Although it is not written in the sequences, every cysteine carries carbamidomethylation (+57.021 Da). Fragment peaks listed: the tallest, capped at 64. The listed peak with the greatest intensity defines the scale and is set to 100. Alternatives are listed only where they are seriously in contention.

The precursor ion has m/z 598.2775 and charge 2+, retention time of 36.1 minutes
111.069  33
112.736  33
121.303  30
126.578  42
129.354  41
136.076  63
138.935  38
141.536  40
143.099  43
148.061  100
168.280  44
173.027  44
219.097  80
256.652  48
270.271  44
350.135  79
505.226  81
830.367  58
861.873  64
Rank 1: GEYVEIQGTAE
Confidence: likely
Annotated peaks:
111.069  33 n/a
112.736  33 n/a
121.303  30 n/a
126.578  42 n/a
129.354  41 n/a
136.076  63 immonium Y
138.935  38 n/a
141.536  40 n/a
143.099  43 n/a
148.061  100 y1
168.280  44 n/a
173.027  44 n/a
219.097  80 y2
256.652  48 n/a
270.271  44 n/a
350.135  79 b3
505.226  81 y5
830.367  58 n/a
861.873  64 n/a

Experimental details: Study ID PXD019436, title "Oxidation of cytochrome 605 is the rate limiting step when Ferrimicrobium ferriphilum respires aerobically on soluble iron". Species: Ferrimicrobium acidiphilum DSM 19497. Sample details: strain: DSM 19497; material: cells. The peptides come from proteins digested with trypsin. Instrument: Orbitrap Fusion; fragmentation: HCD.